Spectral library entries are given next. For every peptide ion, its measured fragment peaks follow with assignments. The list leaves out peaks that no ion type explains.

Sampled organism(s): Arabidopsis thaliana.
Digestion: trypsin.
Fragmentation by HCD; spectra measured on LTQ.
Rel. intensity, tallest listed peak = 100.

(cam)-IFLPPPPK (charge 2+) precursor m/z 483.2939
- 120.080|40 immonium F
- 129.102|27 y1-H2O
- 130.086|13 y1-NH3
- 143.117|100 a1
- 147.112|19 y1
- 195.112|8 internal PP
- 244.165|18 y2
- 290.185|44 a2
- 318.179|17 b2
- 323.207|5 y3-H2O
- 341.217|31 y3
- 420.257|4 y4-H2O
- 431.261|5 b3
- 438.269|40 y4
- 535.321|49 y5
- 648.401|10 y6
- 795.467|5 y7
Match confidence: 90%

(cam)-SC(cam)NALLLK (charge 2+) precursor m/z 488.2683
- 129.102|97 y1-H2O
- 130.086|66 y1-NH3
- 133.043|13 immonium C(cam)
- 147.112|100 y1
- 260.196|67 y2
- 299.172|31 internal NAL
- 373.282|35 y3
- 412.255|24 internal NALL
- 419.133|12 b3
- 459.202|12 internal C(cam)NAL
- 486.365|15 y4
- 490.171|36 b4
- 557.400|18 y5
- 603.251|12 b5
- 671.444|58 y6
- 831.477|21 y7
Match confidence: 90%